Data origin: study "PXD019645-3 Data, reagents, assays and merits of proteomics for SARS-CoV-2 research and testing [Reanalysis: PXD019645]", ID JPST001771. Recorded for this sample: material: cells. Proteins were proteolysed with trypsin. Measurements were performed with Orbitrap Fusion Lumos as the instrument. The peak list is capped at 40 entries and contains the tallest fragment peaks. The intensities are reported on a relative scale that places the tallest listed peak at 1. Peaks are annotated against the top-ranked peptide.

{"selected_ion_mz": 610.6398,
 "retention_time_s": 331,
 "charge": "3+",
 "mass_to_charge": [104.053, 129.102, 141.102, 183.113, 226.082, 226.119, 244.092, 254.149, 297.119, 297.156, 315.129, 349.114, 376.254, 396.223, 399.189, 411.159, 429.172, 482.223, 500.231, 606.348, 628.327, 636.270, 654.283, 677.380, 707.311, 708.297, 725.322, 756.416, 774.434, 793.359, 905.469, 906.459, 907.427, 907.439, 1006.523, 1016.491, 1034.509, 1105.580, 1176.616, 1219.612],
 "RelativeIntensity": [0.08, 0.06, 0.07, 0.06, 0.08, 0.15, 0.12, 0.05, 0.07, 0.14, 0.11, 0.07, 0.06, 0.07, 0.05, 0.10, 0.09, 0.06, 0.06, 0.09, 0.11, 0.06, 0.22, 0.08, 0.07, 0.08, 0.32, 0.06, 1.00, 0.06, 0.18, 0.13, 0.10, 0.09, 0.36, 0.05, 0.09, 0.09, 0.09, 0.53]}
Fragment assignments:
y3 +TKK 376.254
y5 +TE 606.348
y6 +A 677.380
y7 +P 774.434
y8 +M 905.469
y9 +T 1006.523
y10 +V 1105.580
y11 +A 1176.616
b4 429.172
b6 +PQ 654.283
b7 +A 725.322
y1-H2O 129.102
y7-H2O 756.416
b2-NH3 226.082
b3-NH3 297.119
b4-H2O 411.159
b6-H2O 636.270
b7-H2O 707.311
b7-NH3 708.297
b9-H2O 907.427
internal-PQ 226.119
internal-PQA 297.156
internal-PQAV 396.223
internal-PATE 399.189
internal-PATET 500.231
internal-PATETK 628.327
immonium M 104.053
Leading candidate: QNADPQAVTMPATETKK, 99%
PTMs: none
Formula: C76H128N22O28S
Calculated mass: 1828.8989 Da
Precursor mass error: -0.7 ppm
Intensity explained: 72%
Cleavages seen: 9 of 16
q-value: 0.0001
Neutral mass: 1828.898 Da